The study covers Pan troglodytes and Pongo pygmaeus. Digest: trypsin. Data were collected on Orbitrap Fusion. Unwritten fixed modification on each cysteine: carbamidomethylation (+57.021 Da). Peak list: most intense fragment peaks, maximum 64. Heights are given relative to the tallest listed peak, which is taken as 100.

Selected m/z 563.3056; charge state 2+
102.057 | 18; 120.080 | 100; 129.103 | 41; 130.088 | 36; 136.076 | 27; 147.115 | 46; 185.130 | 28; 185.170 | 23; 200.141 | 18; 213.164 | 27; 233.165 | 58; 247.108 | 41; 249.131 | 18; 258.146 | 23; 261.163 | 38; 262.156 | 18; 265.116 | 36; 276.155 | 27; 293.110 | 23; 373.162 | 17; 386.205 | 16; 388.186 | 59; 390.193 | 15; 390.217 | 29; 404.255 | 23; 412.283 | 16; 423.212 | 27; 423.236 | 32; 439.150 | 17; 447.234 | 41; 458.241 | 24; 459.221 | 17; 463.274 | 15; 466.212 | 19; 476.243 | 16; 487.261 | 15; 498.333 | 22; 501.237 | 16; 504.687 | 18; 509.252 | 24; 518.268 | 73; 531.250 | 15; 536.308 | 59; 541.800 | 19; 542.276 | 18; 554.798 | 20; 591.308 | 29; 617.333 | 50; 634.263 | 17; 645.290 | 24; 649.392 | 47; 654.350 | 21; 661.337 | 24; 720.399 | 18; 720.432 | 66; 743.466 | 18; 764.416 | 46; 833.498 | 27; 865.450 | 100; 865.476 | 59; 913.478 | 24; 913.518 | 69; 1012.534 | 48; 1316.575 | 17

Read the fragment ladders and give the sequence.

The neutral mass calculated from the precursor m/z 563.3056 and charge 2+ is 1124.597 Da.

The y-ion series, read from the C-terminus, with a start of 19.018 (water plus a proton):
y1 147.115: +128.097 = K
y3 390.217: +243.102 = perhaps D + K, or D + Q, or E + N, or G + W (order unknown)
y4 447.234: +57.017 = G
y5 518.268: +71.034 = A
y6 617.333: +99.065 = V
y7 764.416: +147.083 = F
y8 865.450: +101.034 = T
y9 1012.534: +147.084 = F
From the last y ion up to MH+: 113.07 = L/I

Result: LFTFVAG(243.102 Da)K, incomplete where a mass is shown. Leu and Ile weigh the same, so both are written L.

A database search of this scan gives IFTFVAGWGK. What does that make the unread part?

243.102 Da is WG, whose residues add up to 243.101.
Its calculated mass is 1124.602 Da, and the precursor gives 1124.597.

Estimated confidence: 99%
Interpreted peaks: {"Imm-F": 120.080, "y1-H2O": 129.103, "y1-NH3": 130.088, "y1": 147.115, "a2": 233.165, "b2": 261.163, "y3": 390.217, "y4": 447.234, "y5-NH3": 501.237, "y5": 518.268, "precursor-NH3++": 554.798, "y6": 617.333, "y7": 764.416, "y8": 865.450, "y9": 1012.534}